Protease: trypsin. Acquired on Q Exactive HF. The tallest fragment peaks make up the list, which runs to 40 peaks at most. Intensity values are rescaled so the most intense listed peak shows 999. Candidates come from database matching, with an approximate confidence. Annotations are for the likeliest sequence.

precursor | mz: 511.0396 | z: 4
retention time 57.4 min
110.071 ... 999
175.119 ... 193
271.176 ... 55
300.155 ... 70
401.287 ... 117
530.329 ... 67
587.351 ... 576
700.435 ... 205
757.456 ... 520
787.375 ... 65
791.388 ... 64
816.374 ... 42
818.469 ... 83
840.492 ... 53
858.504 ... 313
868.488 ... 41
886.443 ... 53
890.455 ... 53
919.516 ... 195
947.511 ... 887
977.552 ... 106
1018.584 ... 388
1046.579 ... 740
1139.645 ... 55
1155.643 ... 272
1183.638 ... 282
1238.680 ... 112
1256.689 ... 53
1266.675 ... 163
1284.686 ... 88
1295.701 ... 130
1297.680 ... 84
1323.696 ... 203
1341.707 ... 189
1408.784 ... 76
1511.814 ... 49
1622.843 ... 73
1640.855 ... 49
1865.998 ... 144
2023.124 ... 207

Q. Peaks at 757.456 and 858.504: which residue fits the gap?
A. That is a gap of 101.048, so it matches threonine (T) (residue mass 101.048).

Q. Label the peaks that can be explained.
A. immonium H (110.07), b5 (947.51), b6 (1046.58), y5 (587.35), y7 (757.46), a6 (1018.58), y8 (858.50), b7 (1183.64), a7 (1155.64), y6 (700.44), b9-H2O (1323.70), a5 (919.52), y1 (175.12), b9 (1341.71), b8-H2O (1266.68), y3 (401.29), y9-H2O (977.55), b8 (1284.69), b4 (818.47), b12-H2O (1622.84), LGE internal (300.16), y4 (530.33), y2-NH3 (271.18), a8 (1256.69), y8-H2O (840.49), b11 (1511.81), b12 (1640.86)

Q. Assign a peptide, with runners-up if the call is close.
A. [TMTpro]-LRDEEVHTGLGELLR
Est. probability: 0.99
Also possible: n/a

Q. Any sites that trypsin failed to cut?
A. Total missed: 1 (after R2).